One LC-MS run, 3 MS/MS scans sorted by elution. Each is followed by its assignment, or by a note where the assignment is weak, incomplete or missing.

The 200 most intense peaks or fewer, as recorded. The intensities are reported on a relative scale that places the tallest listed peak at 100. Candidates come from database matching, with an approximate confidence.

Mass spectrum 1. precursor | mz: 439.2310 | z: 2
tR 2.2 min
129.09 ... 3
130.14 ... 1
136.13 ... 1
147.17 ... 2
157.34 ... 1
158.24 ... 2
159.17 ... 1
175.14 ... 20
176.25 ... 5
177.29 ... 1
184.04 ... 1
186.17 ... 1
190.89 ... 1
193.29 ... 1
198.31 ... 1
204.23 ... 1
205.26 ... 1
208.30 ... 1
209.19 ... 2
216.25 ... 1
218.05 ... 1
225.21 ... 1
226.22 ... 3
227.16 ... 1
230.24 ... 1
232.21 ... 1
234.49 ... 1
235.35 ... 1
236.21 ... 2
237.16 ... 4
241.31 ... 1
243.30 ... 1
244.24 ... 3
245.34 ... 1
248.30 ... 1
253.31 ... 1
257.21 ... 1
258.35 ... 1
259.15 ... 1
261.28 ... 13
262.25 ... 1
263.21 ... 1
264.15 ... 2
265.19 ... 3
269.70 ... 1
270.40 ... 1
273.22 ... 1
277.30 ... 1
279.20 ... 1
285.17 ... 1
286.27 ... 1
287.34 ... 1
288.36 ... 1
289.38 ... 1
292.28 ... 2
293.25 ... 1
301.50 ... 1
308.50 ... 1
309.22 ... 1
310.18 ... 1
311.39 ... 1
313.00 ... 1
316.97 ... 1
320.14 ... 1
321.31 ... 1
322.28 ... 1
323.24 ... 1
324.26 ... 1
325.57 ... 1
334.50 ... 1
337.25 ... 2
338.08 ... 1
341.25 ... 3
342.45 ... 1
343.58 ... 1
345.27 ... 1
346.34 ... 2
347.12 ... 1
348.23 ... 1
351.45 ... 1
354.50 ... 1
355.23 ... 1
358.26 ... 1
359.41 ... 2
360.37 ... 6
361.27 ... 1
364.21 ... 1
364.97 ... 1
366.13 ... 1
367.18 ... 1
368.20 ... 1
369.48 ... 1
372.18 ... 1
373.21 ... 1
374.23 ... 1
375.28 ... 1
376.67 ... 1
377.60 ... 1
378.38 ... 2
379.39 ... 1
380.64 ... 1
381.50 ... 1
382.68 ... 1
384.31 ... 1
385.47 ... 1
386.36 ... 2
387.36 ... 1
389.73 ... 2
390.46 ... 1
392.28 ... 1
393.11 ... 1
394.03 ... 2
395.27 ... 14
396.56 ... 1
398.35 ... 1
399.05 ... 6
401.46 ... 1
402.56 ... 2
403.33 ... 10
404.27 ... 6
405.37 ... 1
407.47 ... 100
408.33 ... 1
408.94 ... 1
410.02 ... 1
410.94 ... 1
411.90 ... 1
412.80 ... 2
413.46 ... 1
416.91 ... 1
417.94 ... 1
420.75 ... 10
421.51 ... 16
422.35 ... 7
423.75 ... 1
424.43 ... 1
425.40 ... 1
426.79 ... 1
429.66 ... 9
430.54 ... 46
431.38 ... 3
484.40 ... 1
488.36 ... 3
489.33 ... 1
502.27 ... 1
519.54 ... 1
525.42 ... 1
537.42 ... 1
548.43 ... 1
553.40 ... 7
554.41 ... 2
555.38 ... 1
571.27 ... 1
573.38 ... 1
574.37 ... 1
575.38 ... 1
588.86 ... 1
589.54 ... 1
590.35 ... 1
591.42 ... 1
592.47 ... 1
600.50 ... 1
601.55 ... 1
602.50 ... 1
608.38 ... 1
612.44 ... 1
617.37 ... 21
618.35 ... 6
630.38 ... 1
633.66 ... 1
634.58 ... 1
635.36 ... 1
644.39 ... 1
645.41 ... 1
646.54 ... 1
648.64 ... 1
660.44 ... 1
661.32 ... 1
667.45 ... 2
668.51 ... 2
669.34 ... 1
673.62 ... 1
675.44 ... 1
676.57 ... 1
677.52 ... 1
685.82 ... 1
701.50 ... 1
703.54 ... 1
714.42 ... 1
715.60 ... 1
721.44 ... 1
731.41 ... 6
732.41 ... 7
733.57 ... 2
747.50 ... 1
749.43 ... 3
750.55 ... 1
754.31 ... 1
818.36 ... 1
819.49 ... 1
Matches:
* RLAM(ox)ENK (65%)
Fragment assignments: 244.24 (y2-NH3); 261.28 (y2); 341.25 (b3); 430.54 (precursor-H2O(2+)); 488.36 (b4); 489.33 (b4 M+1); 617.37 (b5); 618.35 (b5 M+1); 731.41 (b6)

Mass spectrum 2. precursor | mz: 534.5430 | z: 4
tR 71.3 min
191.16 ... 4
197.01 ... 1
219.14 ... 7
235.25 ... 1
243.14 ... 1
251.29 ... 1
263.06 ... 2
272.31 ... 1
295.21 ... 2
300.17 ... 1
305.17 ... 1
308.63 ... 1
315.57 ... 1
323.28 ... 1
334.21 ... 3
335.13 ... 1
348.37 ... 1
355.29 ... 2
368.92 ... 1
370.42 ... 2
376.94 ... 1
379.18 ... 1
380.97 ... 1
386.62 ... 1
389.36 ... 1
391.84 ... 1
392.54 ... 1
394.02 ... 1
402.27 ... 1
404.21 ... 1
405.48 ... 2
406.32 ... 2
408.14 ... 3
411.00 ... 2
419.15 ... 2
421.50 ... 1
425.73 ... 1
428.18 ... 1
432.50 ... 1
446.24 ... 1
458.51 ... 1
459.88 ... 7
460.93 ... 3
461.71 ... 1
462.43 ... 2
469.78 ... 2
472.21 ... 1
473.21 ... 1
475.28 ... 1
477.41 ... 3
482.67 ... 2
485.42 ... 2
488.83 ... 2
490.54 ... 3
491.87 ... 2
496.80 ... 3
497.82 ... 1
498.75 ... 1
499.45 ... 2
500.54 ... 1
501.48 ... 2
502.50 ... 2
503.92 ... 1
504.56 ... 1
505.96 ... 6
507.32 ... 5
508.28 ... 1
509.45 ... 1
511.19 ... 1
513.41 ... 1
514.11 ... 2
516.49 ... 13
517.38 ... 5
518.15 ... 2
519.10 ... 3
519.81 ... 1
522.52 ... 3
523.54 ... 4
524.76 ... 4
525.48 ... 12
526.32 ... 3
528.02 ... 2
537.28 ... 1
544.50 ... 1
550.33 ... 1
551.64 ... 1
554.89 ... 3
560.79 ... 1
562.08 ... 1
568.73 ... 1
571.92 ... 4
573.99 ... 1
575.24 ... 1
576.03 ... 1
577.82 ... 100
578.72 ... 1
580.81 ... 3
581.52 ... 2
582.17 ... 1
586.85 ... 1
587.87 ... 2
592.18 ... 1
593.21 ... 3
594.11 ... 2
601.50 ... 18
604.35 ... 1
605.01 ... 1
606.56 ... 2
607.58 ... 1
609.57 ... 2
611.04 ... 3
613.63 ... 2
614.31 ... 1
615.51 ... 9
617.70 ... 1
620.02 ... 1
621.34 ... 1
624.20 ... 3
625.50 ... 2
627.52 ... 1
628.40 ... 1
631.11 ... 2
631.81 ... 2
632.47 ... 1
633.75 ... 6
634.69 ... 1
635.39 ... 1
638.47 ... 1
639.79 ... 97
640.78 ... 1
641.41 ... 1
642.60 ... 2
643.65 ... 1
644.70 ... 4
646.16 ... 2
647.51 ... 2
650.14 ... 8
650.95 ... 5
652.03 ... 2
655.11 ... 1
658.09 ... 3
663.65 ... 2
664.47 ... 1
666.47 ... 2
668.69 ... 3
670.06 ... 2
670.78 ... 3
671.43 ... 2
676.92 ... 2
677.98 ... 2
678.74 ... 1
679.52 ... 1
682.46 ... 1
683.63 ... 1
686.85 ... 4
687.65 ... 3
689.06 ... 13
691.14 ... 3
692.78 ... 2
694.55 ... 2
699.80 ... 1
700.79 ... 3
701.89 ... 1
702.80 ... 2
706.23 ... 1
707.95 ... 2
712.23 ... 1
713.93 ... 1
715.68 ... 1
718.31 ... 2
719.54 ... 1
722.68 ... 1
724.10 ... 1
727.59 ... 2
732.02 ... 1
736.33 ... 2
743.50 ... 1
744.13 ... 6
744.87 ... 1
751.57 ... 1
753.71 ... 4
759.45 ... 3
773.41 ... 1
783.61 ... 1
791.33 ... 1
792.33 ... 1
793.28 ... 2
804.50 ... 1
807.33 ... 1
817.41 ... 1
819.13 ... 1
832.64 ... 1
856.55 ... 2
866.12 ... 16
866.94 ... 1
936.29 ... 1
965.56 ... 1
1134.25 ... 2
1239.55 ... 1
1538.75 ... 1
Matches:
* AFDAPGAEFFEGIGKIPLKK (90%)
Modified residues: none
Mass error: -1.6 ppm
Intensity explained: 44%
Cleavages seen: 7 of 19
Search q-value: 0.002
Fragment assignments: 191.16 (a2); 219.14 (b2); 334.21 (b3); 477.41 (y9(2+)); 577.82 (y16(3+)); 601.50 (y17(3+)); 615.51 (y11(2+)); 639.79 (y18(3+)); 689.06 (y12(2+) or y19(3+)); 753.71 (y13(2+)); 759.45 (b8); 866.12 (y16(2+))

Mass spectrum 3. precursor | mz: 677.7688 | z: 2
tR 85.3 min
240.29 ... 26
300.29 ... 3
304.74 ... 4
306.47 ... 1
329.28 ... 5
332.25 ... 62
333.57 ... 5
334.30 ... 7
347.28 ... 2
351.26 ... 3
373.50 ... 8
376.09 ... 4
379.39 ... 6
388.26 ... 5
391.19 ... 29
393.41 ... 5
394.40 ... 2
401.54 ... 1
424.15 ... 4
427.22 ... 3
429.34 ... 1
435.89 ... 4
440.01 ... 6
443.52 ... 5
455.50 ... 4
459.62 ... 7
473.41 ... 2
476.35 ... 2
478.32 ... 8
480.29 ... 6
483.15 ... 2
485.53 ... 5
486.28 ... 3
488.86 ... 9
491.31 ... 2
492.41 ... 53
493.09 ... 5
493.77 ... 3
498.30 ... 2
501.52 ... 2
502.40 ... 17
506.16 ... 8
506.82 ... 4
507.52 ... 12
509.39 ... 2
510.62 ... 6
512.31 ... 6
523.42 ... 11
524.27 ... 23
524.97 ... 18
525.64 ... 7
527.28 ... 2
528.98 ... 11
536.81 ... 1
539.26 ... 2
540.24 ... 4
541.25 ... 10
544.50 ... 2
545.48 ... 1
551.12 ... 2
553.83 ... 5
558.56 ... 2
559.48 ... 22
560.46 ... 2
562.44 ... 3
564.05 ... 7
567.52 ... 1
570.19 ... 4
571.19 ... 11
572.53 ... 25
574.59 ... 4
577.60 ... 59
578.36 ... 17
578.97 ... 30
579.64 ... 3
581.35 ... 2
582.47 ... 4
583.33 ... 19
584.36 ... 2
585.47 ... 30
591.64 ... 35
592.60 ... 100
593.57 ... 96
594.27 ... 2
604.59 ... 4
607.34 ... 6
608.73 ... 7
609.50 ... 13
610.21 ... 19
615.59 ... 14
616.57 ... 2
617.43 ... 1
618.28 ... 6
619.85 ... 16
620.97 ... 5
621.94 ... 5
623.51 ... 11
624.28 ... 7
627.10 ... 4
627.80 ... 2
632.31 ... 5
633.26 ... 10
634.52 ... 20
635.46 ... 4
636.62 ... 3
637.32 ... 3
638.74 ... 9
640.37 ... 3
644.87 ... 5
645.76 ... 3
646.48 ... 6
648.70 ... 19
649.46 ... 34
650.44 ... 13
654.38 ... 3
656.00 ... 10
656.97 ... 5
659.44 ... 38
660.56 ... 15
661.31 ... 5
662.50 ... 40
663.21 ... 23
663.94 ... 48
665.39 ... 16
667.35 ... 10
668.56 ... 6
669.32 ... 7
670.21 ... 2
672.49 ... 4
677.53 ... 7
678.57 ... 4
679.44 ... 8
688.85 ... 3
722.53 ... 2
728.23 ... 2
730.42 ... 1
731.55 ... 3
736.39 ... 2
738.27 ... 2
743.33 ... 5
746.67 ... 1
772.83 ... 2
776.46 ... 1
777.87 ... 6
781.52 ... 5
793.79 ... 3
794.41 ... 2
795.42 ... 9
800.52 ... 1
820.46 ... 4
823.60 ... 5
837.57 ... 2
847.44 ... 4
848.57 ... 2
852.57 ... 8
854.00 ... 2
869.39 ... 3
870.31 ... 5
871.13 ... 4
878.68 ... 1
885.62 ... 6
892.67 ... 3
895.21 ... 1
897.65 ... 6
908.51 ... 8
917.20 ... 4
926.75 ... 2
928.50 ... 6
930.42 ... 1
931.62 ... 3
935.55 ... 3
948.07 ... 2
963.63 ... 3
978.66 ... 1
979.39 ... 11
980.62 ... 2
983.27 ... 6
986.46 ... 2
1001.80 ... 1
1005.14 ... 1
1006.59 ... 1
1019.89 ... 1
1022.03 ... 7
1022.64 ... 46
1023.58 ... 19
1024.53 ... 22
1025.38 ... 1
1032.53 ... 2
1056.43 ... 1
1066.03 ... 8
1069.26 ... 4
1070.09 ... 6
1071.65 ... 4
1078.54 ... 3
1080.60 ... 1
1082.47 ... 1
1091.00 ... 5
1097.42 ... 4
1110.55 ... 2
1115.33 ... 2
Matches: not identified

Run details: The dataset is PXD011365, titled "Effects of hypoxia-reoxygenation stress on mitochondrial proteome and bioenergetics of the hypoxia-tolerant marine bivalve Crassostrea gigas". The sample material stems from Magallana gigas. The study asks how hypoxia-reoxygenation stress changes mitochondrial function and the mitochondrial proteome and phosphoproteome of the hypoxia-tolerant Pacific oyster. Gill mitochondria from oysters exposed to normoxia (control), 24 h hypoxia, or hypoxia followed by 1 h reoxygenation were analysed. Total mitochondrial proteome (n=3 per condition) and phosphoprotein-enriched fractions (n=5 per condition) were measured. The sample: material: gill mitochondria. The protease used was trypsin. MS/MS fragmentation: CID. Fragment tolerance: 0.5 m/z.